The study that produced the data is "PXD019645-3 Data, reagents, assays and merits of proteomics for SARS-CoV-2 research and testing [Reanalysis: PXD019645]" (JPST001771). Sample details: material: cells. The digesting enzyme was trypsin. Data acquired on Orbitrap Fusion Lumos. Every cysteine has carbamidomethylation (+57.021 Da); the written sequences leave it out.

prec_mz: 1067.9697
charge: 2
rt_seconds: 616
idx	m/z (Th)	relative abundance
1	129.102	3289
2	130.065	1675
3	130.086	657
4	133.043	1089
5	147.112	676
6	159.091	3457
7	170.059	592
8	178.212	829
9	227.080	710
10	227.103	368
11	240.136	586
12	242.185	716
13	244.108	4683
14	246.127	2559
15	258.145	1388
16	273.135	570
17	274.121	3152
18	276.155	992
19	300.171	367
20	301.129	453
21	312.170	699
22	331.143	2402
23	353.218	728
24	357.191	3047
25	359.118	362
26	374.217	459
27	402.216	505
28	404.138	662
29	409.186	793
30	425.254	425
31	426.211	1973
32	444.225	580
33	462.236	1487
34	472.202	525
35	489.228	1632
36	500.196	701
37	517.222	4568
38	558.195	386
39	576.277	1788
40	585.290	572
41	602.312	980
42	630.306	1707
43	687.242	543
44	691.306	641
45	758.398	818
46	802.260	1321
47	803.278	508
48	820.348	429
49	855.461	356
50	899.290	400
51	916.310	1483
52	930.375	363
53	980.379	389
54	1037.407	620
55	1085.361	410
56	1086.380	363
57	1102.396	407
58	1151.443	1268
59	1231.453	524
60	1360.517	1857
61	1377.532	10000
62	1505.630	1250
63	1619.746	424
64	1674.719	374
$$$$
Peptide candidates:
1. WGICLKPENGCEDNWEK | near certain
PTMs: only the fixed ones
Molecular formula: C92H135N25O30S2
Precursor mass error: +0.0 ppm
Bond coverage: 15 of 16
Order taken from the database: W1-G2
Peak assignments: y11 1377.53; b2 244.11; b4 517.22; imm W 159.09; y1-H2O 129.10; int IC 274.12; b3 357.19; int IC-CO 246.13; int GIC 331.14; y11-NH3 1360.52; y4 576.28; b5 630.31; a4 489.23; y3 462.24; y2-H2O 258.15; y9 1151.44; y12 1505.63; imm C(cam) 133.04; y2 276.16; a5 602.31; b6 758.40; int LK 242.19; y1 147.11; y1-NH3 130.09; y5 691.31; y8 1037.41; y3-H2O 444.23; int NW-CO 273.14; int PENGCE 687.24; int CLK 402.22; int NW 301.13; y6 820.35; y7 980.38; int PENGC 558.20; int PE 227.10; int EDN 359.12; b7 855.46